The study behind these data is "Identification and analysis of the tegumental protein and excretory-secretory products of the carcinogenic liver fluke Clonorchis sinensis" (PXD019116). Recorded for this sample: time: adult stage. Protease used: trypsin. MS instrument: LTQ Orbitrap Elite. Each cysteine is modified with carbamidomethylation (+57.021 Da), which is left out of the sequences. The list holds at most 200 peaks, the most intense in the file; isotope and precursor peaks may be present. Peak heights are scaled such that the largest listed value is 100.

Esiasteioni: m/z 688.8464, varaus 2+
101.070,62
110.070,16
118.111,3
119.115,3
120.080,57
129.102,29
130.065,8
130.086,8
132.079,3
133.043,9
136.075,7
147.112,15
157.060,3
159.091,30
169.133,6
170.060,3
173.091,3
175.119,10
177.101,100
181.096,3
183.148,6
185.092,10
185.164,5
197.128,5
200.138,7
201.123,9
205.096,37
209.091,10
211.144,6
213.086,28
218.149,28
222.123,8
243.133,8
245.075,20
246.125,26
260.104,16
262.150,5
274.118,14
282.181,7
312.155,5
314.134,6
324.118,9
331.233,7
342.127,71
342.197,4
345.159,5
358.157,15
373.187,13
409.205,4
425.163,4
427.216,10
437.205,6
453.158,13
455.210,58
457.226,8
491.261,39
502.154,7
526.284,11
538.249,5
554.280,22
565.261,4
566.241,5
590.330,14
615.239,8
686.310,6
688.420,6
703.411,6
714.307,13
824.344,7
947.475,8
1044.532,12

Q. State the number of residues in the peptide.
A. 12 residues.

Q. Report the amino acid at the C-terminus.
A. Lysine (K).

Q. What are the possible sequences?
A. GFQPDELVCIAK, probability 99%

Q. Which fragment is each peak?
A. 177.101 is a2, 342.127 is PDE internal, 101.070 is imm. Q, 455.210 is PDEL internal, 120.080 is imm. F, 491.261 is y4, 205.096 is b2, 129.102 is y1-H2O, 218.149 is y2, 554.280 is PDELV internal, 147.112 is y1, 358.157 is DEL internal, 590.330 is y5, 373.187 is FQP internal, 714.307 is PDELVC internal, 1044.532 is y9, 133.043 is imm. C(cam), 324.118 is PDE-H2O internal, 201.123 is y2-NH3, 457.226 is DELV internal, 947.475 is y8, 130.086 is y1-NH3, 200.138 is y2-H2O, 331.233 is y3, 703.411 is y6, 345.159 is CIA internal